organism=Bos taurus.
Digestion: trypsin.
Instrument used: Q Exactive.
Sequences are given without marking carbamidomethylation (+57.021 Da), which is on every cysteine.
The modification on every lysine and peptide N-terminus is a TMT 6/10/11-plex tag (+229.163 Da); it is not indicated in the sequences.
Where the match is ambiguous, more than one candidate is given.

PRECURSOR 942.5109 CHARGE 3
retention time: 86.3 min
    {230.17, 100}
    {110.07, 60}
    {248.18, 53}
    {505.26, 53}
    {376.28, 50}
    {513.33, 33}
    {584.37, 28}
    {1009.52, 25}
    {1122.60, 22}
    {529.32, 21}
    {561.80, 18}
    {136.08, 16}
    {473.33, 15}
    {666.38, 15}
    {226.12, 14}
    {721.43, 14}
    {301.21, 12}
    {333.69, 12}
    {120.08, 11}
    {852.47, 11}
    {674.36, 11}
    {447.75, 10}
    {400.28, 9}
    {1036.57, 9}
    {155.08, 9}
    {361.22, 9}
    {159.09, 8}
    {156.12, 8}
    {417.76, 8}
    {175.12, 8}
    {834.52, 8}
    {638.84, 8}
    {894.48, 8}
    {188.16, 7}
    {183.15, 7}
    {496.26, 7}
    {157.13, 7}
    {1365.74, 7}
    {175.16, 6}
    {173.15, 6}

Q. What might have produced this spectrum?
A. AVEHLDDLPGALSELSDLHAHK - secure

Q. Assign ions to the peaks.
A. cleaved tag 230.17, immonium H 110.07, b7++ 505.26, y1 376.28, y2 513.33, y3 584.37, b7 1009.52, b8 1122.60, b3 529.32, b8++ 561.80, b4 666.38, int. PGA 226.12, y4 721.43, b1 301.21, b4++ 333.69, y14++ 852.47, b11++ 674.36, b6++ 447.75, b2 400.28, y7 1036.57, int. PG 155.08, y4++ 361.22, y5++ 417.76, y5 834.52, b10++ 638.84, b7-H2O++ 496.26, y10 1365.74